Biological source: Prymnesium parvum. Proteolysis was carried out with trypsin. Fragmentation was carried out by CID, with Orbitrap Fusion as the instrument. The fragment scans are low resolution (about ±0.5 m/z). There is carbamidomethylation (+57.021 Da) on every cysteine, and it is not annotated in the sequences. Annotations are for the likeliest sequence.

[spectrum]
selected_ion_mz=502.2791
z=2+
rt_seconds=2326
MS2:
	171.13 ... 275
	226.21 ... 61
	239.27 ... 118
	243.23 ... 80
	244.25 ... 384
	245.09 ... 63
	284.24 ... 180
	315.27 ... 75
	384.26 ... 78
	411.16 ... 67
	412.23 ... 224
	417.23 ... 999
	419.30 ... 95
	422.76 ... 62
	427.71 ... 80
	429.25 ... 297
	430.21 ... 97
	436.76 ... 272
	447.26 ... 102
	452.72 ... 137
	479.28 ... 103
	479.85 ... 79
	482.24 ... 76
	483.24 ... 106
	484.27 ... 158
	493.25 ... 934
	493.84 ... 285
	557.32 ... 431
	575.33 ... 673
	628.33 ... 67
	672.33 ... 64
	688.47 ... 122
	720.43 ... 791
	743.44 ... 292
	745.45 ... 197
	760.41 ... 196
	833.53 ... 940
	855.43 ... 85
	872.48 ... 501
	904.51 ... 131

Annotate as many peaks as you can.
[(244.25, "y2"), (315.27, "y3"), (429.25, "y4"), (557.32, "y5"), (720.43, "y6"), (833.53, "y7"), (417.23, "y7 2+"), (904.51, "y8"), (452.72, "y8 2+"), (171.13, "b2"), (284.24, "b3"), (447.26, "b4"), (575.33, "b5"), (760.41, "b7"), (226.21, "y2-H2O"), (411.16, "y4-H2O"), (412.23, "y4-NH3"), (672.33, "b6-NH3"), (743.44, "b7-NH3"), (419.30, "a4"), (493.25, "parent-H2O 2+"), (430.21, "y4 M+1")]

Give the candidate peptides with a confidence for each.
#1 VALYQNAPK - very strong